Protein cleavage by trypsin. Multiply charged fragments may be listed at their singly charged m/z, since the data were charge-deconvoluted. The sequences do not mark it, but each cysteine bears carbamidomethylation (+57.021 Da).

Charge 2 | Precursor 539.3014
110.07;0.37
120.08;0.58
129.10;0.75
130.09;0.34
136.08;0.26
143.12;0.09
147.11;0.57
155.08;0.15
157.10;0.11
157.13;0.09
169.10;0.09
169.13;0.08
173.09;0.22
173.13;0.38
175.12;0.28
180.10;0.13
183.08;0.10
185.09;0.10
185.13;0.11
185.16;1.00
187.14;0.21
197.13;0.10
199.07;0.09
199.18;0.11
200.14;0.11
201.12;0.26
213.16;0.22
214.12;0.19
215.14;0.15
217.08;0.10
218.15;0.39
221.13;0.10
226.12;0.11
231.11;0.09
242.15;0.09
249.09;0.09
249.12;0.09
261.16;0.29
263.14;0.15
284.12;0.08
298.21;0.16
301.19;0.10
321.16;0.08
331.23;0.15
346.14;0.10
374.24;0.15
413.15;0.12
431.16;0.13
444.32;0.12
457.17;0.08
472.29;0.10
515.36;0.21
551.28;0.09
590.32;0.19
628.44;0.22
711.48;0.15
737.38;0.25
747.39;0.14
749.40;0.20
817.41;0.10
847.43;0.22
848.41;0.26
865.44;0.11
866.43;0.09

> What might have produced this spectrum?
{"VIQFSELNK": "99%"}

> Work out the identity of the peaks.
120.08 = Imm-F; 129.10 = y1-H2O+; 130.09 = y1-NH3+; 147.11 = y1+; 185.16 = a2+; 213.16 = b2+; 261.16 = y2+; 374.24 = y3+; 590.32 = y5+; 737.38 = y6+; 847.43 = y7-H2O+; 848.41 = y7-NH3+; 865.44 = y7+

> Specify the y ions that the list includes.
y1, y2, y3, y5, y6 and y7.

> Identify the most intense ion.
The peak at m/z 185.16 comes from a2+, that is, the first 2 residues (VI), charge 1+, minus CO.

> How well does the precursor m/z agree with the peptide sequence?
Since the calculated m/z is 539.3006, the error works out to +1.5 ppm.

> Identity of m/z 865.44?
The peak at m/z 865.44 comes from y7+, that is, the last 7 residues (QFSELNK), charge 1+.